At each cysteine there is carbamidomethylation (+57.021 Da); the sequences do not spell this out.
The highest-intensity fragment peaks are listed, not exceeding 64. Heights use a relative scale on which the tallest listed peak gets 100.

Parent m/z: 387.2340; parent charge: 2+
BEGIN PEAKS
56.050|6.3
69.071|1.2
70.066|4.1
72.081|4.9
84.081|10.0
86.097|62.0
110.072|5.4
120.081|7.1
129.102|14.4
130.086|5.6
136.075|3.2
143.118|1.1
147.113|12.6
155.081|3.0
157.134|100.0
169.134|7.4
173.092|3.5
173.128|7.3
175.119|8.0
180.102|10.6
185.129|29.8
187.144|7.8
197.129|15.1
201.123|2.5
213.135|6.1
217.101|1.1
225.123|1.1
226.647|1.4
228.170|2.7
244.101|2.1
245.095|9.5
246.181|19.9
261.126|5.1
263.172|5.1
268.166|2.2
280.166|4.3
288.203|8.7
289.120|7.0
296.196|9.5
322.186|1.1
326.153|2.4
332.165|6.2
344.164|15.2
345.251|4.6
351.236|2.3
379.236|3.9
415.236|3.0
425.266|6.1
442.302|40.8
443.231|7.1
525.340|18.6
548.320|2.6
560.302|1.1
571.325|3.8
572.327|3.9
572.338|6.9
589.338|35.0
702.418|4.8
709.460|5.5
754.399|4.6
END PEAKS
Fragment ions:
- 70.066: immonium P
- 72.081: immonium V
- 84.081: immonium K-NH3
- 86.097: immonium L/I
- 129.102: y1-H2O
- 130.086: y1-NH3
- 147.113: y1
- 157.134: a2
- 169.134: internal PV-CO
- 185.129: b2
- 197.129: internal PV
- 217.101: internal M[+15.9949]P-CO
- 228.170: y2-H2O
- 245.095: internal M[+15.9949]P
- 246.181: y2
- 261.126: internal IM[+15.9949]
- 268.166: b3-CH4SO
- 296.196: internal PVV
- 332.165: b3
- 344.164: internal M[+15.9949]PV
- 345.251: y3
- 442.302: y4
- 443.231: internal M[+15.9949]PVV
- 525.340: y5-CH4SO
- 589.338: y5
- 702.418: y6
Interpretation: AIM[+15.9949]PVVK (99%)
PTMs: oxidation on M3; Chemical formula: C35H64N8O9S; Theoretical neutral mass: 772.4517 Da; Intensity explained: 75%; Backbone bonds with an ion: 6 of 6; Protein match: ATP-dependent RNA helicase eIF4A (BJF96_g2161, A0A2J8CBQ1); Position in protein: 54-60; Organism: Verticillium dahliae; Residues the ladder does not order: none

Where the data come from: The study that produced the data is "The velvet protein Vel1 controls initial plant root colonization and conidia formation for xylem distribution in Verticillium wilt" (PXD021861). Derived from Verticillium dahliae JR2. Experimental condition: strain: JR2; material: mycelium; medium: potato dextrose medium; time: 72 h growth; extract: GFP-Trap affinity pull-down. Proteins were subjected to digestion with trypsin. Tandem mass spectra were obtained on Q Exactive HF. Fragment m/z values are singly charged equivalents where a charge could be assigned, and as recorded otherwise.